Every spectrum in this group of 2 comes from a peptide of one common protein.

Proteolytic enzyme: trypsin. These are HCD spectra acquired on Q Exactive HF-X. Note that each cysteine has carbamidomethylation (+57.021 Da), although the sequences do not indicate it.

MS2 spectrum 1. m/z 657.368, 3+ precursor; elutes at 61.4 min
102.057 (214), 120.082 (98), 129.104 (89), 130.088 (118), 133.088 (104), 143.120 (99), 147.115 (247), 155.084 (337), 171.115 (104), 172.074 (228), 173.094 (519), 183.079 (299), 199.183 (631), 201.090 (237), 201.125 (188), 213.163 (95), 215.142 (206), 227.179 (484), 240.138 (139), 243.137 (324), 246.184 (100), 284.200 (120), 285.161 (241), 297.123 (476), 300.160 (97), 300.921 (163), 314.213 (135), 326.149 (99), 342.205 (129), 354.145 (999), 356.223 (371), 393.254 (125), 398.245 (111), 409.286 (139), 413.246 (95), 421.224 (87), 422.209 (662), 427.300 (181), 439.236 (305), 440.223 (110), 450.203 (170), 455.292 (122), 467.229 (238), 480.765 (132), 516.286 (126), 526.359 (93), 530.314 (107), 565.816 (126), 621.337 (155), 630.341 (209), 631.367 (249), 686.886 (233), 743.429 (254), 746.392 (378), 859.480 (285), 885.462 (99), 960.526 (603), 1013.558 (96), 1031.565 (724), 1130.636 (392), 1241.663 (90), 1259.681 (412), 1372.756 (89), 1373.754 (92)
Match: EANGILIEVATLDTHFVK 99%
Assigned peaks: a1 at 102.057, immonium F at 120.082, y1-H2O at 129.104, y1-NH3 at 130.088, int(GI-CO) at 143.120, y1 at 147.115, int(GI) at 171.115, int(NG) at 172.074, a2 at 173.094, b2-H2O at 183.079, int(IL-CO) at 199.183, b2 at 201.090, int(TL) at 215.142, int(IL) at 227.179, int(IE) at 243.137, y2 at 246.184, int(GIL) at 284.200, int(NGI) at 285.161, b3-H2O at 297.123, int(EVA) at 300.160, int(IEV) at 342.205, b4-H2O at 354.145, int(LIE) at 356.223, y3 at 393.254, int(NGIL) at 398.245, int(IEVA) at 413.246, int(LIEV) at 455.292, b5-H2O at 467.229, y8^2 at 480.765, y9^2 at 516.286, y4 at 530.314, y10^2 at 565.816, y11-H2O^2 at 621.337, y11^2 at 630.341, y5 at 631.367, y12^2 at 686.886, y13^2 at 743.429, y6 at 746.392, y7 at 859.480, y8 at 960.526, y9-H2O at 1013.558, y9 at 1031.565, y10 at 1130.636, y11-H2O at 1241.663, y11 at 1259.681, y12 at 1372.756, y12+i at 1373.754

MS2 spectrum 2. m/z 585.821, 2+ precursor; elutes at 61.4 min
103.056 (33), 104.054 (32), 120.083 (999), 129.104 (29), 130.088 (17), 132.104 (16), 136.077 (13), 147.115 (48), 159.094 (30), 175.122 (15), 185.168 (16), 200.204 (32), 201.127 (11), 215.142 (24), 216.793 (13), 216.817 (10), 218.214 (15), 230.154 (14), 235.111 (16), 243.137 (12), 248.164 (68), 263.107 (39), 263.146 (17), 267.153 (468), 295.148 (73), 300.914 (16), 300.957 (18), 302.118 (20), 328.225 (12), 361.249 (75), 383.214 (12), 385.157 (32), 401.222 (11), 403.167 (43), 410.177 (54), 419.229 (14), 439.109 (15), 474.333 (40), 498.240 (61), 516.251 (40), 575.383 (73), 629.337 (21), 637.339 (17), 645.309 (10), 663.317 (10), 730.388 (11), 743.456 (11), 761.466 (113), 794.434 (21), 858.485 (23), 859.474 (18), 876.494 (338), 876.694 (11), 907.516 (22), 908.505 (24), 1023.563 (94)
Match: FFDWTLLTK 99%
Assigned peaks: immonium F at 120.083, y1-H2O at 129.104, y1-NH3 at 130.088, y1 at 147.115, immonium W at 159.094, int(TL) at 215.142, y2-H2O at 230.154, int(FD-CO) at 235.111, y2 at 248.164, int(FD) at 263.107, a2 at 267.153, b2 at 295.148, int(DW) at 302.118, int(TLL) at 328.225, y3 at 361.249, int(WTL-H2O) at 383.214, int(DWT-H2O) at 385.157, int(WTL) at 401.222, int(DWT) at 403.167, b3 at 410.177, y4 at 474.333, int(DWTL) at 516.251, y5 at 575.383, y6-H2O at 743.456, y6 at 761.466, y7-H2O at 858.485, y7-NH3 at 859.474, y7 at 876.494, y8 at 1023.563

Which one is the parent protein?
VOC family protein (RAK27_09740, A0AAW9JZM9, Carnobacterium maltaromaticum).

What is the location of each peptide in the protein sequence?
FFDWTLLTK (176-184), EANGILIEVATLDTHFVK (267-284).

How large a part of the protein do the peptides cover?
Coverage = 27/324 residues = 8%.